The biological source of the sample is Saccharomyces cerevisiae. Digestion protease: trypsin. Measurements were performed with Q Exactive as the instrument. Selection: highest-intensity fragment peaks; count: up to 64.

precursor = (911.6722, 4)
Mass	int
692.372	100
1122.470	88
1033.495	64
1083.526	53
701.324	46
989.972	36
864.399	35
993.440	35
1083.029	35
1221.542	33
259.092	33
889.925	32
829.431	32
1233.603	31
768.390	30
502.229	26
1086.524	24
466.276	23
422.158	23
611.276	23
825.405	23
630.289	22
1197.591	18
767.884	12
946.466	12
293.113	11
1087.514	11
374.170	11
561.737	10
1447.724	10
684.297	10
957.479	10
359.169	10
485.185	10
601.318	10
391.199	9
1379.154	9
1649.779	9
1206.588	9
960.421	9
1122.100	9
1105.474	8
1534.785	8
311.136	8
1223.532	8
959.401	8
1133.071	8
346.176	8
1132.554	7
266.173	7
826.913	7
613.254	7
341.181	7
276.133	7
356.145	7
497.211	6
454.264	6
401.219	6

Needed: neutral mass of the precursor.
By the relation M = (m/z − 1.00728) × 4, M is 3642.660 Da.

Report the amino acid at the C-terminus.
K = lysine.

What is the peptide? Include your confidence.
  (ac)-SEPEFQQAYEEVVSSLEDSTLFEQHPEYRK [almost certain, 99%]

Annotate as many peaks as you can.
692.372 (y5) | 1122.470 (b9) | 1033.495 (y17^2) | 1083.526 (y18^2 13C) | 701.324 (int. PEFQQA) | 989.972 (y16^2) | 1083.029 (y18^2) | 259.092 (b2) | 889.925 (y14^2) | 829.431 (y6) | 1233.603 (y9) | 502.229 (int. PEFQ) | 1086.524 (y8) | 466.276 (y3) | 422.158 (int. YEE) | 825.405 (y13^2) | 630.289 (int. PEFQQ) | 767.884 (y12^2) | 946.466 (y15^2) | 293.113 (int. YE) | 374.170 (int. PEF) | 1447.724 (y11) | 957.479 (y7) | 485.185 (b4) | 1649.779 (y13) | 1534.785 (y12) | 959.401 (b8) | 1132.554 (y19^2) | 276.133 (int. FQ) | 356.145 (b3)

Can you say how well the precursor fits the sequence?
The theoretical m/z is 911.6732, which gives an error of -1.1 ppm.

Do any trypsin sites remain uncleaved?
Cleavage did not occur after R29; the total is 1.

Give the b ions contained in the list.
b2, b3, b4, b8 and b9.